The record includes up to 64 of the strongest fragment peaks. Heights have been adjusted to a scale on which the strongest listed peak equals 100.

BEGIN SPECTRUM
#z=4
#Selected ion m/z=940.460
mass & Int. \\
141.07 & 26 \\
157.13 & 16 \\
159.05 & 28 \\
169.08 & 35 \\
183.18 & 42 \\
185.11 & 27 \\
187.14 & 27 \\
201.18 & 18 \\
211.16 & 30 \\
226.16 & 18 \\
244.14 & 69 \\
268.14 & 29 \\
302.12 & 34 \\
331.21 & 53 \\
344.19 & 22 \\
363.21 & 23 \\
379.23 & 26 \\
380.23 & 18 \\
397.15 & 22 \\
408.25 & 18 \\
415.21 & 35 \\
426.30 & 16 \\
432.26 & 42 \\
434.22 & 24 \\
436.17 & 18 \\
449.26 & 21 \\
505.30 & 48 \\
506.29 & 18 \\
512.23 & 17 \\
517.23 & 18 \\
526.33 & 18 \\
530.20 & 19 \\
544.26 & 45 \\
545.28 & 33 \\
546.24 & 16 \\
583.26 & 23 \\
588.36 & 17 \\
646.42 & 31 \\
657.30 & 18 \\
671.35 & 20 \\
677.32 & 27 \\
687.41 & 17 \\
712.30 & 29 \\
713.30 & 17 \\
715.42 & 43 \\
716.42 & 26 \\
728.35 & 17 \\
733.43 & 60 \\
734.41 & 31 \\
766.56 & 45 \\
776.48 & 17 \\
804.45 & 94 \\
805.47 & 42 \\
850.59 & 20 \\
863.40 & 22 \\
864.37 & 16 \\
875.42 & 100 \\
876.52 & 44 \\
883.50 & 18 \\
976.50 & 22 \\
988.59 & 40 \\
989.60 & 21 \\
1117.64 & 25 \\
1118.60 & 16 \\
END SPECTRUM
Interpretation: GEDLDFWLSTT(ph)PPPAAAPIPAPSTEELAASTITSPK
Match probability: 70%
Other contenders: GEDLDFWLST(ph)TPPPAAAPIPAPSTEELAASTITSPK, probability 15%; GEDLDFWLS(ph)TTPPPAAAPIPAPSTEELAASTITSPK, probability 15%
Localization is not certain.
Protein: AP-3 complex subunit delta-1 (Ap3d1, O54774)
Location: 860-895
Organism: Mus musculus
Observed mass: 3757.811 Da
Explained peaks, taking the likeliest candidate: b2-H2O (169.08); b2 (187.14); y2-H2O (226.16); y2 (244.14); b3 (302.12); y3 (331.21); b4-H2O (397.15); b4 (415.21); y4 (432.26); b5-H2O (512.23); b5 (530.20); y6 (646.42); b6 (677.32); y7-H2O (715.42); y7 (733.43); y7 M+1 (734.41); y15 2+ (766.56); y8 (804.45); y8 M+1 (805.47); y17 2+ (850.59); b7 (863.40); b7 M+1 (864.37); y9 (875.42); y9 M+1 (876.52); b8 (976.50); y10 (988.59); y10 M+1 (989.60); y11 (1117.64); y11 M+1 (1118.60)

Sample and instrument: The sample comes from Mus musculus. Instrument: Orbitrap Fusion Lumos. Fragments were measured at unit resolution, so match them within 0.5 m/z.